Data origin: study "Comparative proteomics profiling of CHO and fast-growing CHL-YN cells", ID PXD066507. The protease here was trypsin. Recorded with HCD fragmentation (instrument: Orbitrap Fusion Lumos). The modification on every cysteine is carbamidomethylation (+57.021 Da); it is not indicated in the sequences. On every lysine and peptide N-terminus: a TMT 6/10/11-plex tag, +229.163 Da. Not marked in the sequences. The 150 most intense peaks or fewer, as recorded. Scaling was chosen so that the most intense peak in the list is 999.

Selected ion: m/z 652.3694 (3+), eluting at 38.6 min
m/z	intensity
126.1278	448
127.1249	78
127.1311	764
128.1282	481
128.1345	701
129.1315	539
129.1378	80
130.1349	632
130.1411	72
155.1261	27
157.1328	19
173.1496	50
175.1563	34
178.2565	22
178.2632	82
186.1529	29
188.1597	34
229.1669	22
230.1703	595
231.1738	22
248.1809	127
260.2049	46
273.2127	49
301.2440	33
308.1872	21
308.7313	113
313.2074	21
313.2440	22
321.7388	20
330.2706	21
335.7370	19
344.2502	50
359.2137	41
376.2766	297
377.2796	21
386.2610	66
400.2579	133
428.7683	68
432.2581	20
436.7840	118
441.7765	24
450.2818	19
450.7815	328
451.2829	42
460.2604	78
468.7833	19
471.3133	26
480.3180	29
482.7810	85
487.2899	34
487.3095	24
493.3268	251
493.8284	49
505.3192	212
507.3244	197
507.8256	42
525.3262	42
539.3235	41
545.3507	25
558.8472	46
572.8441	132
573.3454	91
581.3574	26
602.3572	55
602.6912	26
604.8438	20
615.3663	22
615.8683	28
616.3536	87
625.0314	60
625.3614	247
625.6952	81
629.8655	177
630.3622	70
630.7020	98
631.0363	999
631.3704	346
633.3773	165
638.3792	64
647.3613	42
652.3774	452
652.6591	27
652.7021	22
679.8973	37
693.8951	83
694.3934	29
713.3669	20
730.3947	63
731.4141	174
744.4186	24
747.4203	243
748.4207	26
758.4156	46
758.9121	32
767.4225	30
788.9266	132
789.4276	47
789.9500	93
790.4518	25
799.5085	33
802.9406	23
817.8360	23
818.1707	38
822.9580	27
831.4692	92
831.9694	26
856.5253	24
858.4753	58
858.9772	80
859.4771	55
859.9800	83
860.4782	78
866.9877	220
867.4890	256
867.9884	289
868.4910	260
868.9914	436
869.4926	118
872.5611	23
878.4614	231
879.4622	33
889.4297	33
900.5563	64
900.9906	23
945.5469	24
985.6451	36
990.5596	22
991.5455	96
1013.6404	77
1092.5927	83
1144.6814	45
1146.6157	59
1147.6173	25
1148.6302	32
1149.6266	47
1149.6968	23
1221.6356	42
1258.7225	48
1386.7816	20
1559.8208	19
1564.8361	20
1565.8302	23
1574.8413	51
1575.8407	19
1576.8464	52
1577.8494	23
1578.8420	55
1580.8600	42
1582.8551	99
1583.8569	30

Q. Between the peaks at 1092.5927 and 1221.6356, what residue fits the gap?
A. The step is 129.0429; glutamate (E) has residue mass 129.0426 and matches it.

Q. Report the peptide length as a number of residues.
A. The peptide is 10 residues long.

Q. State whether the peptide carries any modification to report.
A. Yes, record oxidation on M1.

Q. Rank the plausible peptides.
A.
#1 M(+15.99)KETIMNQEK [near certain, 99%]

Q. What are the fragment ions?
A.
precursor-CH4SO+++: 631.04
reporter ion: 127.13
reporter ion: 128.13
reporter ion: 130.13
cleaved tag: 230.17
reporter ion: 129.13
reporter ion: 128.13
reporter ion: 126.13
precursor-CH4SO+++ isotope: 631.37
y1: 376.28
y4: 747.42
y5: 878.46
y2: 505.32
y3: 633.38
y6: 991.55
y9++: 789.95
y3-NH3: 616.35
b4++: 482.78
y7: 1092.59
reporter ion: 129.14
reporter ion: 127.12
b5-CH4SO: 1013.64
reporter ion: 130.14
b4-CH4SO: 900.56
y4-NH3: 730.39
b7-CH4SO: 1258.72
b6-CH4SO: 1144.68
y8: 1221.64
b5++: 539.32
y5 isotope: 879.46
b3-CH4SO: 799.51
y4 isotope: 748.42
y9++ isotope: 790.45
y2-H2O: 487.31
cleaved tag isotope: 231.17
y3-H2O: 615.37
y3-H2O++: 308.19
y1 isotope: 377.28
b8-CH4SO: 1386.78
b3++: 432.26
b6++: 604.84

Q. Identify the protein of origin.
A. Transcription factor BTF3 (I79_016847, G3I0G1), residues 45 to 54; it is shared, with other genes numbering 8.

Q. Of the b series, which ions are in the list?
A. b3, b4, b5 and b6.